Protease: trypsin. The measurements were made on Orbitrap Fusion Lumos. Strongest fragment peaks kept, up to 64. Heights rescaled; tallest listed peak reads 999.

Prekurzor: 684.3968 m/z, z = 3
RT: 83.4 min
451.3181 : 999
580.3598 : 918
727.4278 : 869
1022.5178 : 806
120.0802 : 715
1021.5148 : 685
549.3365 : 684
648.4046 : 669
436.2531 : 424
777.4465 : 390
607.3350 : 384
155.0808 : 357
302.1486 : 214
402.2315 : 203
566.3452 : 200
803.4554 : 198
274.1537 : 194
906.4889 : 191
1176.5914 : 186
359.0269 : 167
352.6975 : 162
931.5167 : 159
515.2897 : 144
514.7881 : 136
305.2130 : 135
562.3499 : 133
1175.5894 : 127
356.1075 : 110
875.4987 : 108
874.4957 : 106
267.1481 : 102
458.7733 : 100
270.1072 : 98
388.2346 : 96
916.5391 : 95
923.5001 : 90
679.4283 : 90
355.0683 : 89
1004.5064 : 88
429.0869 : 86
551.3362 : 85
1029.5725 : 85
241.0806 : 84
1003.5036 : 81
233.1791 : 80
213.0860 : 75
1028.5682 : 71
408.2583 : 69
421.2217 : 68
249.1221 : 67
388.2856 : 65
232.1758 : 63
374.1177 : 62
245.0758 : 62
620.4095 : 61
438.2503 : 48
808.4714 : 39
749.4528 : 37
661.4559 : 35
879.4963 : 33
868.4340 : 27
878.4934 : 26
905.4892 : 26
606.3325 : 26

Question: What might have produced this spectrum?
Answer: (+304.21)-TSNPVIVLDEIDK(+304.21), 90%

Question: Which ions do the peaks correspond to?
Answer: 451.3181 [y_1], 607.3350 [b_3], 566.3452 [y_2], 803.4554 [b_5], 305.2130 [intact tag], 916.5391 [b_6], 923.5001 [y_5], 679.4283 [y_3], 808.4714 [y_4], 905.4892 [y_5-18]
Further peaks fit a co-eluting peptide: (+304.21)-MLVEEDPGFFEK(+304.21) (3+, m/z 683.70): 549.3365 [b_2], 580.3598 [y_2], 648.4046 [b_3], 727.4278 [y_3], 777.4465 [b_4], 874.4957 [y_4], 906.4889 [b_5], 931.5167 [y_5], 1021.5148 [b_6], 1028.5682 [y_6], 1175.5894 [b_8]